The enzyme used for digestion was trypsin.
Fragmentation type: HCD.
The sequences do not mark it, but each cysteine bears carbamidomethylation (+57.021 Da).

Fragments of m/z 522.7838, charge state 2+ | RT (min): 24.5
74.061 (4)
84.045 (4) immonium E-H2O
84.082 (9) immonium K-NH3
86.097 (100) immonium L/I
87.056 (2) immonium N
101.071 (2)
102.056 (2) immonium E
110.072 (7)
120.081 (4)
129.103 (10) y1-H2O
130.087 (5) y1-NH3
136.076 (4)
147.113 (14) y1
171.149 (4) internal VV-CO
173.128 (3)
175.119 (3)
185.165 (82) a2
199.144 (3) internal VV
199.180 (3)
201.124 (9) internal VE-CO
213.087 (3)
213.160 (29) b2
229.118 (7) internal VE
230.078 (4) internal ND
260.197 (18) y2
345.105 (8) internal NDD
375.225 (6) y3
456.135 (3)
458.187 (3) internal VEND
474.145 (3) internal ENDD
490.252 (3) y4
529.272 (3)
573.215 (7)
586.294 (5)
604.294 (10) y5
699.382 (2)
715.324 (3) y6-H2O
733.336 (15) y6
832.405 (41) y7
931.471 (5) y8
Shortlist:
  LVVENDDLK 99%
Modified residues: none
Elemental formula: C45H77N11O17
Theoretical neutral mass: 1043.5499 Da
Mass error: +3.0 ppm
Intensity explained: 88%
Bond coverage: 8 of 8
Residues the ladder does not order: none